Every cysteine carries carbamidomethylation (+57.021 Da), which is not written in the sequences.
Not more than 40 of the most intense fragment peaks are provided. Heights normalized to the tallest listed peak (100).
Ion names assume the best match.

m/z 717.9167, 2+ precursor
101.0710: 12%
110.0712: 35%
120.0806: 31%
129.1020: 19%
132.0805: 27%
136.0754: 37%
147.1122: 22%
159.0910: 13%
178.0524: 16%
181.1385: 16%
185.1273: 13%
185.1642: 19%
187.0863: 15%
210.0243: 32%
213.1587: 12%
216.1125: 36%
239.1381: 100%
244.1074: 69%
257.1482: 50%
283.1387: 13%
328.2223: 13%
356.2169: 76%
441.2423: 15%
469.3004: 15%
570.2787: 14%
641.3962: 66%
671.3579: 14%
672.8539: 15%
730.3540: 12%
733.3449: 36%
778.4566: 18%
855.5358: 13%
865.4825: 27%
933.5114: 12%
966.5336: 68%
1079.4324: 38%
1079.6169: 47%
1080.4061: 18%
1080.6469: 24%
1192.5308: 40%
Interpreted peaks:
  101.0710 imm Q
  110.0712 imm H
  129.1020 y1-H2O
  147.1122 y1
  185.1642 int. IV-CO
  213.1587 int. IV
  239.1381 b2-H2O
  257.1482 b2
  283.1387 int. PGQ
  328.2223 a3
  356.2169 b3
  469.3004 b4
  641.3962 y6
  778.4566 y7
  865.4825 y8
  966.5336 y9
  1079.6169 y10
Hits:
#1 [Acetyl]-TIVITSHPGQIVK, probability 99%
Mods: acetylation on the N-terminus; Formula: C65H111N17O19; Explained intensity: 52%; Bond coverage: 7 of 12; Protein match: DnaJ homolog subfamily A member 1 (DNAJA1, P31689); Species: Homo sapiens; Stretches of unproven order: T1-I2, P8-V12

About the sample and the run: Derived from Homo sapiens. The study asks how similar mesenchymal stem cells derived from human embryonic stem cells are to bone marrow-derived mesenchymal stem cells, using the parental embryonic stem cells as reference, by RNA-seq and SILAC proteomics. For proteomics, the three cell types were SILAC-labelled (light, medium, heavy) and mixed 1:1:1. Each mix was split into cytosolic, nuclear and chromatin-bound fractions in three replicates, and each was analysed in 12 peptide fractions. Sample conditions: material: cultured cells; method: SILAC triplex (light, medium, heavy), Q Exactive HCD DDA; mixed cell types: embryonic stem cells, embryonic stem cell-derived MSC, bone marrow-derived MSC; extract: chromatin-bound protein fraction; fraction: 12. The proteins underwent trypsin digestion. The method of fragmentation was HCD.